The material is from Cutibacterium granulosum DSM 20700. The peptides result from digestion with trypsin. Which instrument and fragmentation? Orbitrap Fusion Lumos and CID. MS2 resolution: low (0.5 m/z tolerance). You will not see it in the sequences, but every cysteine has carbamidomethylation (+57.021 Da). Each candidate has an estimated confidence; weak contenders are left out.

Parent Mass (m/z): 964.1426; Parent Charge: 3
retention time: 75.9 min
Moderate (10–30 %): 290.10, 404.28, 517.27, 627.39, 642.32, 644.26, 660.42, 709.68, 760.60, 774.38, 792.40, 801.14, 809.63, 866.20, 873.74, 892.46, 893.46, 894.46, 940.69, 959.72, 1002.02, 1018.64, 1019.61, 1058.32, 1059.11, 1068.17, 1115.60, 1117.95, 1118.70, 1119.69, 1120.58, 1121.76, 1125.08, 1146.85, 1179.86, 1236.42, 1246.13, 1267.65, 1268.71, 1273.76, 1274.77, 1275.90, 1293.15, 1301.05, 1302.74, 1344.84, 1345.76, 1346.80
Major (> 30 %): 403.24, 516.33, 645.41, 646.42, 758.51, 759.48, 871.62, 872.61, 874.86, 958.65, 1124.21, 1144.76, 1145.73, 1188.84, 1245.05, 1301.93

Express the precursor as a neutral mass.
From (m/z − 1.00728) × 3 we get 2889.406 Da.

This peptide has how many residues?
Residues: 25.

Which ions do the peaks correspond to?
290.10  y2
403.24  y3
516.33  y4
645.41  y5
758.51  y6
871.62  y7
958.65  y8
1144.76  y9
1273.76  y10
1344.84  y11
1068.17  y18²⁺
642.32  b6
1018.64  b9
1346.80  b12
709.68  b13²⁺
809.63  b15²⁺
1245.05  b22²⁺
1301.05  b23²⁺
627.39  y5-H2O
940.69  y24³⁺ or y8-H2O
404.28  y3 13C
517.27  y4 13C
646.42  y5 13C
759.48  y6 13C
959.72  y8 13C
1019.61  b9 13C
1145.73  y9 13C
1345.76  y11 13C

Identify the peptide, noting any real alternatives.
{"ATGHFQNYVVNDAEAEWSILELLDR": "99%"}